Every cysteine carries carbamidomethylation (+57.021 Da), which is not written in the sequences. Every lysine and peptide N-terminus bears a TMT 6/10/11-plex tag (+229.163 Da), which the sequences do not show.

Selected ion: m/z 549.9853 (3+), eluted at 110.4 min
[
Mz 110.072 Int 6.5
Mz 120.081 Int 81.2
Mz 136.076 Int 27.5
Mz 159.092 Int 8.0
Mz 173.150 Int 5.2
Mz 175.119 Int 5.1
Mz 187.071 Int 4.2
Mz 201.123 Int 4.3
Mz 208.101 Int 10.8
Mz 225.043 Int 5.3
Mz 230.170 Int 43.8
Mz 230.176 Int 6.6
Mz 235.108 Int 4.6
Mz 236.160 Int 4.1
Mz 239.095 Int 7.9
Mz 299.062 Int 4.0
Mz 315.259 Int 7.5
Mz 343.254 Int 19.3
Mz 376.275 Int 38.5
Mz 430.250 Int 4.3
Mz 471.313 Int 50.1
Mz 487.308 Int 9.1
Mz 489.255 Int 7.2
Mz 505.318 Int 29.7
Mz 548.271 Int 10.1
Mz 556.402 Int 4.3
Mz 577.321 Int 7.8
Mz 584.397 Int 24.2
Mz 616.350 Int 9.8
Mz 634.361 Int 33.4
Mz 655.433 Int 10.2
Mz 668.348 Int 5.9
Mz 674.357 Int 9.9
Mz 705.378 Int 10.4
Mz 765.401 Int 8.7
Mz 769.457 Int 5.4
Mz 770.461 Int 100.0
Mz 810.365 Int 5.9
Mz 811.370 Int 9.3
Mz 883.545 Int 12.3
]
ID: IQIADLMEEK
Conf.: high, 99%
Lower-ranked matches: none found
Modified residues: only the fixed ones | Theoretical neutral mass: 1646.9319 Da | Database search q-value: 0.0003 | Precursor neutral mass: 1646.934 Da | Residues whose order the peaks leave open: none
Labelled peaks: y1 = 376.275, y2 = 505.318, y3 = 634.361, y4 = 765.401, b1 = 343.254, b2 = 471.313, b3 = 584.397, b4 = 655.433, b5 = 770.461, b6 = 883.545, y2-H2O = 487.308, y3-H2O = 616.350, a1 = 315.259, a3 = 556.402, int. AD = 187.071, intact tag = 230.170

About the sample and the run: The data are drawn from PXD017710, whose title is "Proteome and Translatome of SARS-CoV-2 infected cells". Organism(s): Homo sapiens. Sample conditions: run type: fraction series; material: cells; fraction: 4. The peptides result from digestion with trypsin. Setup: Q Exactive HF, HCD.